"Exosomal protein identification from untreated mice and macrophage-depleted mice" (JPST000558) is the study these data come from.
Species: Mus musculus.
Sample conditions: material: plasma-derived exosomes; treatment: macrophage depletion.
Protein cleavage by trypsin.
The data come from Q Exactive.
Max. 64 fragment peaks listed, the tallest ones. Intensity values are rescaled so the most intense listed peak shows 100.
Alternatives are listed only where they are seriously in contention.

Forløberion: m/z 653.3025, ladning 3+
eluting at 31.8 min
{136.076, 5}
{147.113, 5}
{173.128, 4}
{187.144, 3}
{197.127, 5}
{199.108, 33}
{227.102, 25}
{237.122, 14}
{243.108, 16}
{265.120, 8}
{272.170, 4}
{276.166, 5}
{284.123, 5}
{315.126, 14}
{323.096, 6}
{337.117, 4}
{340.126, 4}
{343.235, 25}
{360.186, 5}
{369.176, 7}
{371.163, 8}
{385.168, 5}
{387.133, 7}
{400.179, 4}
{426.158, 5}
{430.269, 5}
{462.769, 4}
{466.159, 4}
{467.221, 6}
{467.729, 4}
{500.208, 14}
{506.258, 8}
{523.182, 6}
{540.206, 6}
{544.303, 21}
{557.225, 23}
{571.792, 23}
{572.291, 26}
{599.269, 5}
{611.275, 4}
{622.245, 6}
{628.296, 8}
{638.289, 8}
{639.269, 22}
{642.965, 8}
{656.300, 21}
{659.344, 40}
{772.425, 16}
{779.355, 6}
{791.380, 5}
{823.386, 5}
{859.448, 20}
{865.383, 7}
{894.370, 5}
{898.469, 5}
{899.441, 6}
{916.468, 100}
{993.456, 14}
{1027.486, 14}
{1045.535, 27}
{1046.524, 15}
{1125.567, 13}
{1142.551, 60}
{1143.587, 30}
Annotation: y1 +K 147.113; y3 +PV 343.235; y4 +S 430.269; y5 +N 544.303; y6 +D 659.344; y7 +I 772.425; y8 +S 859.448; y9 +G 916.468; y10 +E 1045.535; y11 +P 1142.551; y11(2+) 571.792; b2 +NQ 243.108; b3 +Q 371.163; b4 +E 500.208; b5 +G 557.225; b6 +V 656.300; y9-18 898.469; y9-17 899.441; y10-18 1027.486; b5-17 540.206; b6-18 638.289; b6-17 639.269; internal PV 197.127; internal PE-28 199.108; internal PE 227.102; internal PEG 284.123; internal C[Carbamidomethyl]PE 387.133; internal PEGSID 599.269; y11(2+) 13C 572.291
Proposed sequence: NQQEGVC[Carbamidomethyl]PEGSIDNSPVK 0.99
Formula: C79H128N24O32S | Calculated mass: 1956.8847 Da | Error: +0.5 ppm | Matched intensity: 70% | Protein match: Serotransferrin (Tf, Q921I1) | Residues: 344-361 | Protein's organism: Mus musculus | Measured neutral mass: 1956.886 Da | Stretches of unproven order: N1-Q2, P16-V17